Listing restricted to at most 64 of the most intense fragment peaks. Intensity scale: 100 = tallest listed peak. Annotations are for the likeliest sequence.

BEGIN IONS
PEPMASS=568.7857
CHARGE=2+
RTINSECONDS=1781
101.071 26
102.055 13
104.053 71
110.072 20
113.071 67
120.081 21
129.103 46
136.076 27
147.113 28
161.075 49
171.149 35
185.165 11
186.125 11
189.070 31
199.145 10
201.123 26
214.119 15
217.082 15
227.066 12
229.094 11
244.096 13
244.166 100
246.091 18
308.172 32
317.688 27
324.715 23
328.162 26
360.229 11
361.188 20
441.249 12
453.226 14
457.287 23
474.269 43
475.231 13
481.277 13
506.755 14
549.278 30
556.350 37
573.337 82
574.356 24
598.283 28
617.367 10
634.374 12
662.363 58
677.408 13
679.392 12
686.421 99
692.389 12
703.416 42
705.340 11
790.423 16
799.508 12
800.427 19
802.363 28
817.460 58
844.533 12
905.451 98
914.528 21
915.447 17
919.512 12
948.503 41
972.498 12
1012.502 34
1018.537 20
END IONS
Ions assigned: 244.166 -> y2 | 104.053 -> immonium M | 817.460 -> y7 | 161.075 -> a2 | 129.103 -> y1-18 | 703.416 -> y6 | 948.503 -> y8 | 556.350 -> y5 | 189.070 -> b2 | 147.113 -> y1 | 120.081 -> immonium F | 361.188 -> int(NFV) | 800.427 -> y7-17 | 475.231 -> int(NFVN)
Possible peptides:
- GMMNFVNVPK [confident, 99%]
Mods: none
Molecular formula: C50H81N13O13S2
Theoretical neutral mass: 1135.5518 Da
Precursor error: +4.4 ppm
Explained intensity: 32%
Bonds covered: 6 of 9
From protein: Ribosomal protein S6 modification enzyme (Glutaminyl transferase) related (MMP1600, Q6LWV4)
Residues: 248-257
Measured neutral mass: 1135.557 Da
Order not shown by the fragments: G1-M2, V6-V8
Probably co-isolated: GLHPSGLQDILVNNVK (3+), giving 308.172 -> b3 | 474.269 -> y4 | 549.278 -> b6 | 573.337 -> y5 | 662.363 -> b7 | 686.421 -> y6 | 790.423 -> b8 | 799.508 -> y7 | 905.451 -> b9 | 914.528 -> y8 | 1018.537 -> b10

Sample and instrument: Organisms in this study: Nitratidesulfovibrio vulgaris str. Hildenborough and Methanococcus maripaludis S2. Sample conditions: treatment: monoculture; material: whole cells; medium: CCMA medium, anaerobic, 37 °C; time: stationary phase. Digestion was done with trypsin. Note that the data were acquired on Orbitrap Exploris 480 with HCD fragmentation.